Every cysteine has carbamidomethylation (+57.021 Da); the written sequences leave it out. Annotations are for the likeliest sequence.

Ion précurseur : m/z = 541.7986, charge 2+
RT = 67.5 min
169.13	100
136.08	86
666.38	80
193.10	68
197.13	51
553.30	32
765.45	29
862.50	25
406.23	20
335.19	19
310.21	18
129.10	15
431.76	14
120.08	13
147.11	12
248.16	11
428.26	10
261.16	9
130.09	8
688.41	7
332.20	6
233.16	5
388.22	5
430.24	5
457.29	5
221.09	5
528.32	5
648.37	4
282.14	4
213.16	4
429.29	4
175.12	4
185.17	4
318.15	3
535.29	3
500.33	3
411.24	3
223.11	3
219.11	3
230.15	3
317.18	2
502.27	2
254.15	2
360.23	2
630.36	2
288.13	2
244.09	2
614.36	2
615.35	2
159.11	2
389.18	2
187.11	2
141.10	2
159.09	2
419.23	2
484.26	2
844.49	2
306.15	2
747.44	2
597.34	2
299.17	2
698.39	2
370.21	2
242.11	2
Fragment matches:
mz,ion
147.11,y1
248.16,y2
335.19,y3
406.23,y4
553.30,y5
666.38,y6
765.45,y7
862.50,y8
431.76,y8^2+
221.09,b2
318.15,b3
129.10,y1-18
130.09,y1-17
230.15,y2-18
317.18,y3-18
388.22,y4-18
535.29,y5-18
648.37,y6-18
747.44,y7-18
844.49,y8-18
193.10,a2
169.13,PV-28 internal
185.17,VL-28 internal
197.13,PV internal
213.16,VL internal
219.11,FA internal
233.16,LF-28 internal
261.16,LF internal
288.13,FAS-18 internal
306.15,FAS internal
310.21,PVL internal
332.20,LFA internal
360.23,VLF internal
419.23,LFAS internal
528.32,PVLFA internal
615.35,PVLFAS internal
120.08,immonium F
136.08,immonium Y
Candidates: {"GYPVLFASTK": "firm"}
Formula: C52H79N11O14
Matched intensity: 90%
Bond coverage: 8 of 9
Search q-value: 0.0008
Residues whose order the peaks leave open: G1-Y2

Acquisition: Experimental condition: organism: Clostridium kluyveri-dominated enrichment culture; material: cell pellet; medium: mineral medium. Proteolytic enzyme: trypsin. The measurements used Q Exactive as the mass spectrometer and HCD for fragmentation.